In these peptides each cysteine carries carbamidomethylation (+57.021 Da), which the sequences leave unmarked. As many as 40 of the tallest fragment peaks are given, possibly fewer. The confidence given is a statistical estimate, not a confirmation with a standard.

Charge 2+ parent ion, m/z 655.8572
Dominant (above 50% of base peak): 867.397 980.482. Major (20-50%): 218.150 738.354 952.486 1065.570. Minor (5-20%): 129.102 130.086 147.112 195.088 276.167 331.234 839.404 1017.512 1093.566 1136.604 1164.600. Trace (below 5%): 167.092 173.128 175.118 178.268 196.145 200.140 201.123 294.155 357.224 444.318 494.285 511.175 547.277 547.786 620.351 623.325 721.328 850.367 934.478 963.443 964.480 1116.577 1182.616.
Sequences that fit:
#1 SIRHEDELLAK 99%
PTMs: none; Chemical formula: C56H95N17O19; Bonds covered: 9 of 10; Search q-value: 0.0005; Source protein: Myosin-9 (Myh9, Q8VDD5); Species: Mus musculus; Measured neutral mass: 1309.700 Da
Labelled peaks: y1-H2O (129.102) | y1-NH3 (130.086) | y1 (147.112) | a2 (173.128) | y2-H2O (200.140) | b2 (201.123) | y2 (218.150) | y3 (331.234) | b3 (357.224) | y4 (444.318) | b4 (494.285) | int HEDE (511.175) | b5 (623.325) | b6-NH3 (721.328) | b6 (738.354) | a7 (839.404) | b7-NH3 (850.367) | b7 (867.397) | a8 (952.486) | b8 (980.482) | a9 (1065.570) | b9 (1093.566) | a10 (1136.604) | b10 (1164.600)

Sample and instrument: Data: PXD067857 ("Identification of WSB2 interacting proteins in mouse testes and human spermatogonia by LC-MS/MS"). Organisms in this study: Homo sapiens and Mus musculus. Anti-WSB2 or IgG immunoprecipitation with Protein A Dynabeads, SDS elution, SDS-PAGE, in-gel reduction, alkylation and trypsin digestion, C18 StageTip cleanup; Orbitrap Fusion Lumos HCD, label-free quantification. Conditions of this sample: material: testis lysate; treatment: anti-WSB2 pull-down. Digestion protease: trypsin. What were the spectra measured on? Orbitrap Fusion Lumos. Charge deconvolution was applied to those fragments whose charge was readable.